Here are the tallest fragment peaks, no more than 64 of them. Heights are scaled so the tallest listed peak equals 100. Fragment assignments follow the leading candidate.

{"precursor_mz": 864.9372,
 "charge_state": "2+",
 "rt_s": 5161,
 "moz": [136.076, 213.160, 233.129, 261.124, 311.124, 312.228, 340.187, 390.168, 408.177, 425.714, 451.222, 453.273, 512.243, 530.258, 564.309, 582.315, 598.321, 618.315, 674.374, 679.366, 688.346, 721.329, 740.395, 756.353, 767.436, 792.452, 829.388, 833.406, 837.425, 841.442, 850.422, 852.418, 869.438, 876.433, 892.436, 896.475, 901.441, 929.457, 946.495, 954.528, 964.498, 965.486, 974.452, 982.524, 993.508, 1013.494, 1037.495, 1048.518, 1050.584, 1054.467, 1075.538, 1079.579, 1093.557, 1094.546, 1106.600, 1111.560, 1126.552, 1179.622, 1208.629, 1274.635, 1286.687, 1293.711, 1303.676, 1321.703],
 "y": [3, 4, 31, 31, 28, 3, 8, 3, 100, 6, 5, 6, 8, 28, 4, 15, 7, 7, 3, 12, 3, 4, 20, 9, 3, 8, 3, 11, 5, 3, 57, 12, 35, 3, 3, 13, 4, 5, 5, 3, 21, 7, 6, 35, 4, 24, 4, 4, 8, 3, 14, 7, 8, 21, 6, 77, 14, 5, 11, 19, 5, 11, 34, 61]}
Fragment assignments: {"y2 +YE": 311.124, "y3 +P": 408.177, "y5 +PI": 618.315, "b5": 530.258, "b7 +PE": 756.353, "b8 +L": 869.438, "b9 +L": 982.524, "b10 +E": 1111.560, "b11 +P": 1208.629, "b12 +I": 1321.703, "y3-18": 390.168, "b5-18": 512.243, "b8-17": 852.418, "b10-18": 1093.557, "b10-17": 1094.546, "a8": 841.442, "a9": 954.528, "a12": 1293.711, "PY-28 internal": 233.129, "PY internal": 261.124, "PEL internal": 340.187, "PELL internal": 453.273, "PELLE internal": 582.315, "PELLEP internal": 679.366, "Imm-Y": 136.076}
Proposed sequence: TNGKEPELLEPIPYE (prob. 99%)
Chemical formula: C78H121N17O27
Backbone bonds with an ion: 8 of 14
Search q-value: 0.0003
Neutral mass: 1727.860 Da
Residues the ladder does not order: T1-E5, P6-E7, Y14-E15

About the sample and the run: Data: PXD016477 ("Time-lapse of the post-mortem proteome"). Sample organism: Mus musculus. The peptides come from proteins digested with trypsin. The mass spectrometer was Q Exactive.